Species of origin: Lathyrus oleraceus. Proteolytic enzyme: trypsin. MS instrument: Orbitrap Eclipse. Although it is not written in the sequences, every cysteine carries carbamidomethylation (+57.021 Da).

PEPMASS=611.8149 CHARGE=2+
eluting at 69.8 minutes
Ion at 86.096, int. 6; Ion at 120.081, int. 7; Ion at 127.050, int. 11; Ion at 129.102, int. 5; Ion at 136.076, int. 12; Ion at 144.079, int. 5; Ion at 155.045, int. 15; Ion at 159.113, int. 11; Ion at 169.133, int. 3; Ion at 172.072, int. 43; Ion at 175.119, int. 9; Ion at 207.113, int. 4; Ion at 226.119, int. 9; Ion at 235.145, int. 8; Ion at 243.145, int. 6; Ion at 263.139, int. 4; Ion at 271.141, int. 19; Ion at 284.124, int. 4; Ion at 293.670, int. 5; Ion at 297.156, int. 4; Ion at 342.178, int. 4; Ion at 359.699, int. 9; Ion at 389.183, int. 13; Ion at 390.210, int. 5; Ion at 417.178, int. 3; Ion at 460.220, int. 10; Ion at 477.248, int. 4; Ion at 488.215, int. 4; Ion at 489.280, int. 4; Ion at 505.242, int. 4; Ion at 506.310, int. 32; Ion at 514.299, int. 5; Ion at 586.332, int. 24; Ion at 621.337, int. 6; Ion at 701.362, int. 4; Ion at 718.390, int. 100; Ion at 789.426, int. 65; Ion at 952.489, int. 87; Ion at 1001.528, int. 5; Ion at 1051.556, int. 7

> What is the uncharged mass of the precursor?
That works out to 1221.615 Da: (m/z − 1.00728) × 2.

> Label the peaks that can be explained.
175.119: y1; 506.310: y4; 621.337: y5; 718.390: y6; 359.699: y6++; 789.426: y7; 952.489: y8; 1051.556: y9; 172.072: b2; 271.141: b3; 505.242: b5; 489.280: y4-NH3; 701.362: y6-NH3; 155.045: b2-NH3; 417.178: b4-NH3; 488.215: b5-NH3; 144.079: a2; 243.145: a3; 477.248: a5; 235.145: int VY-CO; 263.139: int VY; 284.124: int APD; 86.096: immonium L/I; 120.081: immonium F; 136.076: immonium Y

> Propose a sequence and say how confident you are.
GNVYAPDALFR (prob. 0.99)

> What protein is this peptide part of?
Uncharacterized protein (KIW84_041392, A0A9D5AP81, Pisum sativum), residues 657 to 667.